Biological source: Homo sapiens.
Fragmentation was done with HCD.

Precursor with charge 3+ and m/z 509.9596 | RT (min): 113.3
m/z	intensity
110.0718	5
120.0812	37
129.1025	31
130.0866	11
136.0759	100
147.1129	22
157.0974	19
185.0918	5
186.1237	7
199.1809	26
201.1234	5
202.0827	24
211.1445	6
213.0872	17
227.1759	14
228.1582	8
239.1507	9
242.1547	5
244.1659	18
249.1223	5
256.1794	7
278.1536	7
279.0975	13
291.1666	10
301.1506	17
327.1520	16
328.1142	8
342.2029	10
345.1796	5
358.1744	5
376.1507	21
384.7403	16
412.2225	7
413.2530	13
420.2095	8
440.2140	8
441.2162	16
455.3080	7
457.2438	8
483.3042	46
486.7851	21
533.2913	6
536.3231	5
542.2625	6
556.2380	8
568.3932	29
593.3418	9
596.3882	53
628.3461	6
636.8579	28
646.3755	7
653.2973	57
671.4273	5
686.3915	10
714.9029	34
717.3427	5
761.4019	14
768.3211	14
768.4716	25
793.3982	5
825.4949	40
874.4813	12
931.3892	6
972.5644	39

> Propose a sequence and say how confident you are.
VGVSNVFGPGTRIPK (confident)

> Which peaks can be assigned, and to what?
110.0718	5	unassigned
120.0812	37	F immonium
129.1025	31	a2
130.0866	11	y1-NH3
136.0759	100	unassigned
147.1129	22	y1
157.0974	19	b2
185.0918	5	unassigned
186.1237	7	unassigned
199.1809	26	unassigned
201.1234	5	unassigned
202.0827	24	internal SN
211.1445	6	internal IP
213.0872	17	unassigned
227.1759	14	unassigned
228.1582	8	unassigned
239.1507	9	unassigned
242.1547	5	unassigned
244.1659	18	y2
249.1223	5	unassigned
256.1794	7	unassigned
278.1536	7	unassigned
279.0975	13	unassigned
291.1666	10	unassigned
301.1506	17	internal VSN
327.1520	16	unassigned
328.1142	8	unassigned
342.2029	10	unassigned
345.1796	5	unassigned
358.1744	5	internal GVSN
376.1507	21	unassigned
384.7403	16	y7(2+)
412.2225	7	unassigned
413.2530	13	y8(2+)
420.2095	8	unassigned
440.2140	8	b5-NH3
441.2162	16	unassigned
455.3080	7	unassigned
457.2438	8	b5
483.3042	46	unassigned
486.7851	21	y9(2+)
533.2913	6	unassigned
536.3231	5	y10(2+)
542.2625	6	unassigned
556.2380	8	unassigned
568.3932	29	unassigned
593.3418	9	y11(2+)
596.3882	53	y5-H2O
628.3461	6	y12-NH3(2+)
636.8579	28	y12(2+)
646.3755	7	unassigned
653.2973	57	unassigned
671.4273	5	y6
686.3915	10	y13(2+)
714.9029	34	y14(2+)
717.3427	5	unassigned
761.4019	14	unassigned
768.3211	14	unassigned
768.4716	25	y7
793.3982	5	unassigned
825.4949	40	y8
874.4813	12	unassigned
931.3892	6	unassigned
972.5644	39	y9
Apparently also in the isolation window: VRVQLYDPDYMK, charge 3, m/z 509.59; its peaks: b2 256.18, y2 278.15, y3 441.22, b4 483.30, y5 653.30, y6 768.32, b7 874.48, y7 931.39